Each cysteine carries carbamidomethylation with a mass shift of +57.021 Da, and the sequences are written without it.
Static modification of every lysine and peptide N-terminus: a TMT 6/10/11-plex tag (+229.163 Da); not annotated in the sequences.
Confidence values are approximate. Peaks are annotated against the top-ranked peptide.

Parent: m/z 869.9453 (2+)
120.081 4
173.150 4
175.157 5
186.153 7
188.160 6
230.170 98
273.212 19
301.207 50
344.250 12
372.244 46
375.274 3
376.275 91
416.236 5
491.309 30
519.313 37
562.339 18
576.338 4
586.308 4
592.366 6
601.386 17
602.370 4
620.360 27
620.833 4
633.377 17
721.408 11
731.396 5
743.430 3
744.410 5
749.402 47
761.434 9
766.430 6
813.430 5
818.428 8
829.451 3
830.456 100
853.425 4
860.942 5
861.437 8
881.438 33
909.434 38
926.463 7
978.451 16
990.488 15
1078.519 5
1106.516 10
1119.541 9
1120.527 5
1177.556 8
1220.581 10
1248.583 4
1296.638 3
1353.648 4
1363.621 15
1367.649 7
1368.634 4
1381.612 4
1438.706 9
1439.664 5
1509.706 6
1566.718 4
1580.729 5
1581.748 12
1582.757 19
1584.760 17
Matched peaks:
120.08 → imm F
230.17 → tag ion
376.28 → y1
491.31 → y2
519.31 → b3
749.40 → y4
860.94 → precursor-18^2+
861.44 → precursor-17^2+
1119.54 → b8
1220.58 → y8
1248.58 → b9
1363.62 → b10
First choice: FAALDNEEEDK (prob. 0.75); alternatively AFALDNEEEDK (prob. 0.10)
The peaks leave doubt about the order of one residue pair.

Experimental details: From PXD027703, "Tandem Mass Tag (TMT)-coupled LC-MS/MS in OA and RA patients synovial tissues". The sample was obtained from Homo sapiens. The sample: run type: fraction series; material: synovial tissue; mixed groups: rheumatoid arthritis pools and osteoarthritis pools; extract: high pH reversed-phase peptide fraction. Digest: trypsin. These are HCD spectra acquired on Q Exactive.